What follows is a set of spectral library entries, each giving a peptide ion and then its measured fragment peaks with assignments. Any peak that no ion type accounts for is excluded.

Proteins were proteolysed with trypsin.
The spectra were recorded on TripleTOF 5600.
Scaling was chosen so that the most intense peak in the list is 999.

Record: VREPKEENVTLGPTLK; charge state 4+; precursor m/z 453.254
238.117	37	int GPT-H2O
239.147	53	b2-NH3
256.127	29	int GPT
256.173	57	b2
260.196	45	y2
357.221	37	a3
361.243	47	y3
365.230	40	y7 2+
385.217	126	b3
394.876	110	b10 3+
434.731	37	b7 2+
440.287	35	y4-H2O
458.296	236	y4
482.278	61	b4
497.308	40	y5-H2O
515.315	797	y5
610.372	79	b5
628.401	999	y6
648.352	48	b11 2+
729.447	308	y7
739.404	36	b6
868.453	37	b7
965.469	210	b8-NH3
982.497	395	b8
1053.567	114	a9
1064.532	156	b9-NH3
1081.566	459	b9
1154.615	37	a10
1164.600	239	b10-H2O
1182.610	186	b10
1277.688	40	b11-H2O
1352.712	36	b12
Conf.: 0.99

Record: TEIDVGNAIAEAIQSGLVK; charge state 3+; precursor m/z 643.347
203.099	161	a2
231.096	295	b2
246.178	108	y2
258.142	58	int SGL
272.123	131	int DVG
344.181	77	b3
416.280	140	y4
459.206	91	b4
503.315	358	y5
530.277	61	a5
540.260	96	b5-H2O
558.276	136	b5
613.363	72	y6-H2O
614.349	246	y6-NH3
631.375	492	y6
711.330	72	b7-H2O
712.320	91	b7-NH3
729.336	217	b7
744.456	654	y7
782.360	124	b8-H2O
783.351	188	b8-NH3
800.373	888	b8
815.494	556	y8
896.434	76	b9-NH3
913.464	155	b9
926.525	88	y9-H2O
944.536	493	y9
984.496	75	b10
1015.576	999	y10
1113.544	55	b11
1128.664	155	y11
1166.564	53	b12-H2O
1184.577	119	b12
Conf.: 0.99